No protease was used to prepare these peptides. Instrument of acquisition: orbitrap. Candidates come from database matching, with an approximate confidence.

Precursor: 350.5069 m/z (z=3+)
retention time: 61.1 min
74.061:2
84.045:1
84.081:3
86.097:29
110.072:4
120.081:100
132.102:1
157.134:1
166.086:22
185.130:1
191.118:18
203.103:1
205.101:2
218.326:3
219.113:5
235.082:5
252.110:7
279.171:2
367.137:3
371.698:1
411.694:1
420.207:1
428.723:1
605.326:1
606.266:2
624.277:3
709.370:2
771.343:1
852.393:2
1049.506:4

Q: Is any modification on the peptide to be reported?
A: None to report.

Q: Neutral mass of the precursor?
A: From (m/z − 1.00728) × 3 we get 1048.499 Da.

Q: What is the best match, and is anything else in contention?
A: NHDKEIFF
Certainty: probable, 90%
Other contenders: NHDKEFIF (unlikely, 10%)

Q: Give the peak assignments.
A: 166.09 y1, 252.11 b2, 367.14 b3, 624.28 b5, 235.08 b2-NH3, 606.27 b5-H2O, 1049.51 precursor, 84.05 imm(E-H2O), 84.08 imm(K-NH3), 86.10 imm(L/I), 110.07 imm(H), 120.08 imm(F)

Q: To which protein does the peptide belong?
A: Cold shock domain-containing protein E1 (CSDE1, O75534), residues 537 to 544.

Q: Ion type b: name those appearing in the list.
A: b2, b3 and b5.